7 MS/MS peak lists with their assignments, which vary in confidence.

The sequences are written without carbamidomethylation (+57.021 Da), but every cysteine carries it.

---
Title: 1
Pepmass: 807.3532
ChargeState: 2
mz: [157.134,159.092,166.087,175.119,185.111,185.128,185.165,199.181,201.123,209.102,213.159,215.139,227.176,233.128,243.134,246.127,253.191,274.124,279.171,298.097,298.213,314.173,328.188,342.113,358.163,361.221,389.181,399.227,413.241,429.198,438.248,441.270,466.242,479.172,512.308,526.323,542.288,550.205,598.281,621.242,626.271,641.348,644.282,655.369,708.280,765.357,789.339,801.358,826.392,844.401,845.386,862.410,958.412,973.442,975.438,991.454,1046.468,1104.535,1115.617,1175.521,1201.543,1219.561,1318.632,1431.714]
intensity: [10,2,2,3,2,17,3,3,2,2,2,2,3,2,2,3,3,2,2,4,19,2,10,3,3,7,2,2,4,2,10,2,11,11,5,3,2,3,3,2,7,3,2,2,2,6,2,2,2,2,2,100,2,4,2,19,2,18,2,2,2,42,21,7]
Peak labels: y(1) = 166.087 | y(2) = 279.171 | b(2) = 227.176 | b(7) = 801.358 | b(9) = 975.438 | b(10) = 1046.468 | b(11) = 1175.521 | b(9)-17 = 958.412 | a(2) = 199.181
Potential peptides:
- ILENSEDSSAECLF: probable

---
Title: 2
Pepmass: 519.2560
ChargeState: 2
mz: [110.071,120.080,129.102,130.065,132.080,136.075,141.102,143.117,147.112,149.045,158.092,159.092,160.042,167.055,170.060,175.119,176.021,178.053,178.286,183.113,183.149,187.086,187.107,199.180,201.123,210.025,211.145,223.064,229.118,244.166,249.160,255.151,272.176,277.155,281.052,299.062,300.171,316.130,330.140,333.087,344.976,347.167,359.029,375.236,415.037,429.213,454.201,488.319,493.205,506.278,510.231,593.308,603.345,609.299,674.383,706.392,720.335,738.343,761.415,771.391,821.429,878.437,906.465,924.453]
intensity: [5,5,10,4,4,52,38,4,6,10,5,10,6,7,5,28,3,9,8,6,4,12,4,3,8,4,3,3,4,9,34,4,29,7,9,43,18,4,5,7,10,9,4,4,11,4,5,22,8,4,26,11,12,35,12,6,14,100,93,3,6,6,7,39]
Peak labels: y(1) = 175.119 | y(3) = 347.167 | y(4) = 510.231 | y(5) = 609.299 | y(6) = 738.343 | b(2) = 300.171 | b(3) = 429.213 | y(1)-17 = 158.092 | y(3)-17 = 330.140 | y(4)-17 = 493.205 | y(6)-18 = 720.335 | y(7)-17(2+) = 454.201 | a(2) = 272.176 | imm Y = 136.075 | imm W = 159.092
Potential peptides:
- LWEVYGDR: probable

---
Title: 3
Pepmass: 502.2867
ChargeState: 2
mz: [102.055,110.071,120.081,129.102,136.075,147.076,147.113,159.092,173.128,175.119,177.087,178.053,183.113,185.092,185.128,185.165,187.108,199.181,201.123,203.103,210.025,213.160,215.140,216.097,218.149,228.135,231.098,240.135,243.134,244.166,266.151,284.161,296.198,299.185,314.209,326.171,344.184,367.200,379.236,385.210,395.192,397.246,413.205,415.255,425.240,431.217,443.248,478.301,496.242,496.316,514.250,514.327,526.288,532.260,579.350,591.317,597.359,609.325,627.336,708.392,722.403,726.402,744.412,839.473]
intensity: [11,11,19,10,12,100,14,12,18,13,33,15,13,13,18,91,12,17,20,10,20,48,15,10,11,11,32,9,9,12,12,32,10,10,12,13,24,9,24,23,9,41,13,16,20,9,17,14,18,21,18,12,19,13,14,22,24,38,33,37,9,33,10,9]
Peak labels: y(2) = 147.076 | b(2) = 213.160 | b(3) = 314.209 | b(4) = 415.255 | b(5) = 514.327 | b(7) = 744.412 | b(3)-18 = 296.198 | b(4)-18 = 397.246 | b(5)-18 = 496.316 | b(6)-18 = 597.359 | b(7)-18 = 726.402 | a(2) = 185.165 | internal TEI-18 = 326.171 | internal TEI = 344.184 | internal TVTE = 431.217 | internal VTEI = 443.248 | imm E = 102.055
Potential peptides:
- LVTTVTEIAG: probable

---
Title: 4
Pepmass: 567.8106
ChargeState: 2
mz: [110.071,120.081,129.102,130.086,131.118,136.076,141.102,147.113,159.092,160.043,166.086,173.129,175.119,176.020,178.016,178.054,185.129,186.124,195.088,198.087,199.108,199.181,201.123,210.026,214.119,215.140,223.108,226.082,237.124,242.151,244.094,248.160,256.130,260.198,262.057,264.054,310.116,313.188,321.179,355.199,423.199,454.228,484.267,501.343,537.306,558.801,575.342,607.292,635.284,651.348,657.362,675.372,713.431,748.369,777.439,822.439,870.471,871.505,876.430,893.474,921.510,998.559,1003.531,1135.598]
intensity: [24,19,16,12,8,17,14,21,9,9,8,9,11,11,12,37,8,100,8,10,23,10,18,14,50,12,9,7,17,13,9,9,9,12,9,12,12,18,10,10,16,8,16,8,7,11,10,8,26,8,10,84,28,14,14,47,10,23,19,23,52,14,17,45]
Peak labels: y(1) = 147.113 | y(2) = 260.198 | y(4) = 537.306 | y(5) = 651.348 | y(7) = 893.474 | b(2) = 242.151 | y(1)-18 = 129.102 | y(1)-17 = 130.086 | y(8)-18 = 1003.531 | parent-18(2+) = 558.801 | imm Y = 136.076
Potential peptides:
- LQELNYNLK: likely

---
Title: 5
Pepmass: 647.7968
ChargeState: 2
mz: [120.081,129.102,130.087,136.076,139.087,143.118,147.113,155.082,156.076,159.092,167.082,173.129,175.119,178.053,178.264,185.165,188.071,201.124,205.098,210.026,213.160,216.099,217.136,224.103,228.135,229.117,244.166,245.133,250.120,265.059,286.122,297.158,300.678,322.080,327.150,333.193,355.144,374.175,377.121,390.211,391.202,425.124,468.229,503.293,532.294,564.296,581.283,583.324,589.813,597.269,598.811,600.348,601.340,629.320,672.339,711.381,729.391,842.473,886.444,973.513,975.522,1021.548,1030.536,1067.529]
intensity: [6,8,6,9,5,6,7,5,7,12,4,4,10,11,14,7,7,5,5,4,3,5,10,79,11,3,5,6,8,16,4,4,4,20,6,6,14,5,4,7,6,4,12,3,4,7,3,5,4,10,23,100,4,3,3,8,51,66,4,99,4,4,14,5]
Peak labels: none made
Potential peptides: none found

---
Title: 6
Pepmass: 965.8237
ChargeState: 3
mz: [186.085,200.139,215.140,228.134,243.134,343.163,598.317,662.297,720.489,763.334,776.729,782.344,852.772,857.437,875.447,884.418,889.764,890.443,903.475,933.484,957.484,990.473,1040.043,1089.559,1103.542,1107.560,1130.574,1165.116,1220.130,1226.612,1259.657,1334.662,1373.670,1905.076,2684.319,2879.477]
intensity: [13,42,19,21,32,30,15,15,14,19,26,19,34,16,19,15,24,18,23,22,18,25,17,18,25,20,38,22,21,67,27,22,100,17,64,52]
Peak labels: none made
Potential peptides: none found

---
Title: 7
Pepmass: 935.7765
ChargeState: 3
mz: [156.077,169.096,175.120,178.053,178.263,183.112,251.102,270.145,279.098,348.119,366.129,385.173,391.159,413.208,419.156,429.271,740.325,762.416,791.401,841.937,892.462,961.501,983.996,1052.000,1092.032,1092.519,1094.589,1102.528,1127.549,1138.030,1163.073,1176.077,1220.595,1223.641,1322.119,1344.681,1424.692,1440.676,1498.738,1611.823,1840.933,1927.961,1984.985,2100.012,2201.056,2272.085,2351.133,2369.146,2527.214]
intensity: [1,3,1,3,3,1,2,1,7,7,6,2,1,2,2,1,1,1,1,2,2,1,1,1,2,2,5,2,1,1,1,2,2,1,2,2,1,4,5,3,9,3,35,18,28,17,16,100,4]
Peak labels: none made
Potential peptides: no confident match

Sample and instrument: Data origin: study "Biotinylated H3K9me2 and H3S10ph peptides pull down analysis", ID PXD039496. Sample origin: Mus musculus. Proteolysis was carried out with trypsin. Instrument: Orbitrap Fusion Lumos. Fragment peaks have been charge-reduced to 1+ wherever their charge could be determined.